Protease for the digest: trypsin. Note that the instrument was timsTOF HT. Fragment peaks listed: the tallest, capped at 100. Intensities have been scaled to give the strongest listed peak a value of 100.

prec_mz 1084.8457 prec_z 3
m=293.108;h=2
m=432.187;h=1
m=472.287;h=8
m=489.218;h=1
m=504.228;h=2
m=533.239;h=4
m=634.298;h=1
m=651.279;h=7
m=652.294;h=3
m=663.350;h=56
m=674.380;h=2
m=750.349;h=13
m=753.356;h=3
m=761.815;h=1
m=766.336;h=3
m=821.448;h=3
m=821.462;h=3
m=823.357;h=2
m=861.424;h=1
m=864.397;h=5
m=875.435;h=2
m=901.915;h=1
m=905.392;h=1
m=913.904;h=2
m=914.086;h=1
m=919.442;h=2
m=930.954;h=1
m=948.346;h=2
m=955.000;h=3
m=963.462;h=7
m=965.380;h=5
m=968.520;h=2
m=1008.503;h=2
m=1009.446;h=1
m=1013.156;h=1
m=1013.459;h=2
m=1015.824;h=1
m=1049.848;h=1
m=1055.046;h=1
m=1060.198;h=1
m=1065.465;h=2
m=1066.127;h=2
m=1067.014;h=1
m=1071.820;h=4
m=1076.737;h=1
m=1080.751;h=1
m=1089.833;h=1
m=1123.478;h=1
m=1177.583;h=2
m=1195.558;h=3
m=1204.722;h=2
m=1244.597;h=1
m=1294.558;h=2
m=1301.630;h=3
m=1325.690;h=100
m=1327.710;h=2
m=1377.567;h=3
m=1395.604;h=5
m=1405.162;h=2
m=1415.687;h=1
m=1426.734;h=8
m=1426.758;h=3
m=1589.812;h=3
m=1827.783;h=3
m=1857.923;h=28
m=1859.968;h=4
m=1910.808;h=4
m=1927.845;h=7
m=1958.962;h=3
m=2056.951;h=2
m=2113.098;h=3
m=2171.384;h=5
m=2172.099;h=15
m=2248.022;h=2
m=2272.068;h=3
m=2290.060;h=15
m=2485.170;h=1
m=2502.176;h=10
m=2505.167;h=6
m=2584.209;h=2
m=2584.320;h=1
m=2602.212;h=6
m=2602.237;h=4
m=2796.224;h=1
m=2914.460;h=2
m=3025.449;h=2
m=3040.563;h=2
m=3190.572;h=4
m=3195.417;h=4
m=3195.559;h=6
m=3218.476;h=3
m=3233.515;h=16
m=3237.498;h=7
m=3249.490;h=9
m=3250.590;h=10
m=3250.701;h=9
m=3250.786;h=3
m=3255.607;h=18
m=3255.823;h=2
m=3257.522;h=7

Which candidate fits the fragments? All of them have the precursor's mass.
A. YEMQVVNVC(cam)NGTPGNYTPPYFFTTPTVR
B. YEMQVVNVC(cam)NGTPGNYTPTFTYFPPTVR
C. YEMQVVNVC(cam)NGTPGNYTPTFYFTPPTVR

The answer is YEMQVVNVC(cam)NGTPGNYTPPYFFTTPTVR, option A. Ion matches (b and y): 23 for A, 20 for B and 20 for C.

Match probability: 99%
Marked peaks: b2+ at 293.11, int. PGNY at 432.19, y4+ at 472.29, int. PGNYT at 533.24, b5+ at 651.28, y11++ at 663.35, y6+ at 674.38, b6+ at 750.35, int. PPYFFT at 753.36, y7+ at 821.45, b7+ at 864.40, b8+ at 963.46, y8+ at 968.52, y18++ at 1008.50, b9+ at 1123.48, b11+ at 1294.56, y23++ at 1301.63, y11+ at 1325.69, b12-H2O+ at 1377.57, b12+ at 1395.60, y12+ at 1426.73, y13+ at 1589.81, y16+ at 1857.92, b17-NH3+ at 1910.81, b17+ at 1927.85, y17+ at 1958.96, y20-H2O+ at 2272.07, y20+ at 2290.06, y22-H2O+ at 2485.17, y23-H2O+ at 2584.21, y23+ at 2602.24